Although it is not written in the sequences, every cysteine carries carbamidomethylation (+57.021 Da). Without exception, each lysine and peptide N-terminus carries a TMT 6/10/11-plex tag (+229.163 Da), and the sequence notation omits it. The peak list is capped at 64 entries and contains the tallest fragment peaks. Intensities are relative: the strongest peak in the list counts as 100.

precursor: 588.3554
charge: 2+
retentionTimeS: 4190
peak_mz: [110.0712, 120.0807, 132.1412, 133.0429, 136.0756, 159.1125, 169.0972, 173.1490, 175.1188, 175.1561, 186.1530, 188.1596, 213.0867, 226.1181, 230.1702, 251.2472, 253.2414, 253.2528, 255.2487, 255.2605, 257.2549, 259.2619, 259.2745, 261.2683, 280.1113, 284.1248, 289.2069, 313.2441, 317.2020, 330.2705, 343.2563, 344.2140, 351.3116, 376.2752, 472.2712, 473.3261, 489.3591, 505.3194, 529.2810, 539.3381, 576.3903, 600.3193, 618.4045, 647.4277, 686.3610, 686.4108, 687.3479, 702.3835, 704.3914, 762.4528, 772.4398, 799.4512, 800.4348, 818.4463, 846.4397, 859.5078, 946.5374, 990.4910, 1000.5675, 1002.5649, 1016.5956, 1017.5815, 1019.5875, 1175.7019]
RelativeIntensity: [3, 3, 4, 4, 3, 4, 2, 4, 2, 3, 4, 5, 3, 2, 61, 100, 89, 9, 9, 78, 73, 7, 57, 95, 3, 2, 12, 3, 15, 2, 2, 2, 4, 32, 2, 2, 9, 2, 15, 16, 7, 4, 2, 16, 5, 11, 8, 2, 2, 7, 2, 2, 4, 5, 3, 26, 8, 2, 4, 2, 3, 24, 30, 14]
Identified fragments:
ion	m/z
y(1) +K	376.28
y(2) +L	489.36
y(3) +S	576.39
y(4) +A	647.43
y(5) +D	762.45
y(6) +P	859.51
b(1) +S	317.20
b(3) +PD	529.28
b(4) +A	600.32
b(5) +S	687.35
b(6) +L	800.43
a(1)	289.21
a(6)	772.44
precursor	1175.70
intact tag	230.17
Candidates, best first:
1. SPDASLK - 0.99
Modifications: only the fixed ones | Elemental formula: C46[13C]8H92N10[15N]2O16 | Monoisotopic mass: 1174.6963 Da | Precursor error: -0.1 ppm | Bonds covered: 6 of 6 | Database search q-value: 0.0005 | Organism: Mytilus galloprovincialis | Measured neutral mass: 1174.696 Da

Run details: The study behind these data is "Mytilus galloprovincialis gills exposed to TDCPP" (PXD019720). This sample is of Mytilus galloprovincialis origin. Experimental condition: run type: fraction series; material: gills; mixed conditions: control, solvent control (acetone) and TDCPP 10 µg/L at 7 and 28 days; extract: high pH reversed-phase peptide fraction; fraction: fraction 4. Proteins were cut into peptides with trypsin. What were the spectra measured on? LTQ Orbitrap Elite.